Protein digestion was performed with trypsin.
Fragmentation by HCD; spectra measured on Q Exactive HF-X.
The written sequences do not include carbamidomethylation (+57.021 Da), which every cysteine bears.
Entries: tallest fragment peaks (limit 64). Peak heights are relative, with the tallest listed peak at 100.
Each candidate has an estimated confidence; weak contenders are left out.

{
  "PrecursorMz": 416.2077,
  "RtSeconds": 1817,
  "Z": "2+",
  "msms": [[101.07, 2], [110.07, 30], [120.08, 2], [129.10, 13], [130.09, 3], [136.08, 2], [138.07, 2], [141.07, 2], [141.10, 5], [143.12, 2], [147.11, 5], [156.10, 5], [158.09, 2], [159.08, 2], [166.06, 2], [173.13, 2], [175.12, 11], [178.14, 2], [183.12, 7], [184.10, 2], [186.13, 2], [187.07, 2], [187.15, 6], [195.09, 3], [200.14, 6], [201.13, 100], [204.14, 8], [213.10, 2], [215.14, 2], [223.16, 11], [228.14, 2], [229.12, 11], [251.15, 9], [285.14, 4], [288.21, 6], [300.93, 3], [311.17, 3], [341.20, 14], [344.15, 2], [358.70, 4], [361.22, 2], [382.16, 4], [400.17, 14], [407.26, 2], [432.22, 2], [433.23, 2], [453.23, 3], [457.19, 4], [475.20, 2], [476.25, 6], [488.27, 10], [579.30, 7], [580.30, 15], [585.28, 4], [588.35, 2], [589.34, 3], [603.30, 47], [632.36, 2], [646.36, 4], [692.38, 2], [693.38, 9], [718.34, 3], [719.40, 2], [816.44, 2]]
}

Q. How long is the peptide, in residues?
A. Residue count: 7.

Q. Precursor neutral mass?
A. 830.401 Da, from (m/z − 1.00728) × 2.

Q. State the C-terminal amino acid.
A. Lysine (K)

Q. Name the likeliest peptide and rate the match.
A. DIDFHGK 0.99

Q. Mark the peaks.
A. 110.07: imm. H | 120.08: imm. F | 129.10: y1-H2O | 130.09: y1-NH3 | 147.11: y1 | 186.13: y2-H2O | 195.09: internal-HG | 201.13: a2 | 204.14: y2 | 229.12: b2 | 285.14: internal-FH | 341.20: y3 | 344.15: b3 | 358.70: y6²⁺ | 400.17: internal-DFH | 457.19: internal-DFHG | 488.27: y4 | 603.30: y5
Another precursor seems to contribute: ADGIDVSR [z=2] - 175.12: y1 | 187.07: b2 | 361.22: y3 | 476.25: y4 | 589.34: y5 | 646.36: y6